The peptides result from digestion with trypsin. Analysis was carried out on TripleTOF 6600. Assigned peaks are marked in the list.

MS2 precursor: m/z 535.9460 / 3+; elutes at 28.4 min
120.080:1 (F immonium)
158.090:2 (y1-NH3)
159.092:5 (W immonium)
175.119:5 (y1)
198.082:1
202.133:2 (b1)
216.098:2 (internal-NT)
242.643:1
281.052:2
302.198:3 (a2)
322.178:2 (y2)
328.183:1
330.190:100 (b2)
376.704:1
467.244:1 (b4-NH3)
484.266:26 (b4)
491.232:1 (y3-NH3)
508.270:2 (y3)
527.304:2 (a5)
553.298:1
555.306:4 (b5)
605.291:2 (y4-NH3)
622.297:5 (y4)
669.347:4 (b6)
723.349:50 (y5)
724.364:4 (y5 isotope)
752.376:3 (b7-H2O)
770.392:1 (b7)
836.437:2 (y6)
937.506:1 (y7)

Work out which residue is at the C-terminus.
R, that is, arginine.

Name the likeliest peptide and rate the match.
{"(+144.10)-GQPGANTLTNWFR": 0.99}

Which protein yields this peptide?
Proteinase inhibitor I3, Kunitz legume (COLO4_16157, A0A1R3JJ88), residues 144 to 156.

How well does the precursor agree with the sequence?
Since the calculated m/z is 535.9467, the error works out to -1.2 ppm.

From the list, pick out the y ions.
y1, y2, y3, y4, y5, y6 and y7.